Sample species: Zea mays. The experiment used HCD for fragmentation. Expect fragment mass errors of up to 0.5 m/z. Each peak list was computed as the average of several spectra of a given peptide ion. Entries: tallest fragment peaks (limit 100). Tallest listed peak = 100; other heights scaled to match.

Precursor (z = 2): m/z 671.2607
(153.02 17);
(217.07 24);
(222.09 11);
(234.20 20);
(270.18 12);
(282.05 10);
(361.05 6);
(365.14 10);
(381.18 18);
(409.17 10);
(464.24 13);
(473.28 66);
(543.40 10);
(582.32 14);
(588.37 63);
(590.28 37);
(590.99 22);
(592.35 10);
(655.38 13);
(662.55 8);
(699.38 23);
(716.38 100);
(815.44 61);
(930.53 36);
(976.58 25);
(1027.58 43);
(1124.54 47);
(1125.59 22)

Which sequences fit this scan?
M[+15.9949]S[+79.9663]PDVQDSNPR
How sure: 0.99

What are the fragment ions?
y4 (473.28); y5 (588.37); y6 (716.38); y7 (815.44); y8 (930.53); y9 (1027.58); y6-NH3 (699.38); b2-H3PO4 (217.07); precursor-H2O^2 (662.55)

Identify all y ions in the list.
y4, y5, y6, y7, y8 and y9.

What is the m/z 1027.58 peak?
That's y9 at m/z 1027.58, in other words the last 9 residues (PDVQDSNPR), charge 1+.